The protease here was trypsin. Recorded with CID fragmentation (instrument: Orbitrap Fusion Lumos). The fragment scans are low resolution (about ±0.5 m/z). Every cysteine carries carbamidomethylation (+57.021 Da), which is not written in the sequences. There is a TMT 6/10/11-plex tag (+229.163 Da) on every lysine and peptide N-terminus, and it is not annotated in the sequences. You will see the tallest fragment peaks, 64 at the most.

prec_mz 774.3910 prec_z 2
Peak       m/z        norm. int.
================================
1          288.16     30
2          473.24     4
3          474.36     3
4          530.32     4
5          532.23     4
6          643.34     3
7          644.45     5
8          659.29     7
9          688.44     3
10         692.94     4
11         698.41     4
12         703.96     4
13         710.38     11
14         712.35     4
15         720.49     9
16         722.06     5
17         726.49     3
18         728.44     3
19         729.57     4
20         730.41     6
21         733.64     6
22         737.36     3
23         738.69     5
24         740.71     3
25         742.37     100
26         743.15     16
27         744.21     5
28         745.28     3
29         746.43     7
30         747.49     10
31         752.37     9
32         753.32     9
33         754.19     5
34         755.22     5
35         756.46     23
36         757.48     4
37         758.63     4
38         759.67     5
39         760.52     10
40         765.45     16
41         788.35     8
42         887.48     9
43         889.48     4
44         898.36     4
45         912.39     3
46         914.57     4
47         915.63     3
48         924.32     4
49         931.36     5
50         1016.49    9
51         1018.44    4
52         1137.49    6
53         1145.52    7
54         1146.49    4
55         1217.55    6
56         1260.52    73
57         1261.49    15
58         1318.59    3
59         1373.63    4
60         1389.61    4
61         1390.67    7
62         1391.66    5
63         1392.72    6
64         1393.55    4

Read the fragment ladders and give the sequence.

A precursor at m/z 774.3910 with charge 2+ means a neutral mass of 1546.767 Da.

y ladder as read from the C-terminus, with water plus a proton (19.018) as the base:
y2 288.16: +269.14 = a gap that fits L/I + R (order open)
y4 532.23: +244.07 = a gap that fits D + E, or F + P, or L/I + M, or M(+15.99) + P (order open)
y? 889.48: +357.25 = perhaps K(+229.16)
y? 1018.44: +128.96 = E
y? 1217.55: +199.11 = a gap that fits A + Q (order open)
From the final y ion to the whole peptide (MH+): 330.22 = T with the terminal +229.16

Reading from the N-terminal end, the b series starts at a proton (1.007):
b? 530.32: +529.31 = a gap that fits H + Y, or N + W, after taking off the terminal +229.16 (order open)
b? 659.29: +128.97 = E
b? 788.35: +129.06 = E
b? 887.48: +99.13 = V
b? 1016.49: +129.01 = E
b? 1145.52: +129.03 = E
b? 1260.52: +115.00 = D
b? 1373.63: +113.11 = L/I
Whole peptide (MH+, less water) minus the last b ion: 156.13 = R

So far the sequence reads T(199.11 Da)EEVEEDLR, with masses in place of the unread parts. L is written for L/I.

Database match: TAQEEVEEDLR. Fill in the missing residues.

AQ accounts for the 199.11 gap (calc. 199.096).
Calculated mass 1546.768 Da; observed 1546.767 Da.

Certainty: very high, 99%
Interpreted peaks:
* 288.16 = y2
* 532.23 = y4
* 889.48 = y7
* 1018.44 = y8
* 1217.55 = y10
* 530.32 = b3
* 659.29 = b4
* 788.35 = b5
* 887.48 = b6
* 1016.49 = b7
* 1145.52 = b8
* 1260.52 = b9
* 1373.63 = b10
* 643.34 = y5-H2O
* 742.37 = y6-H2O
* 765.45 = p-H2O²⁺
* 1261.49 = b9 M+1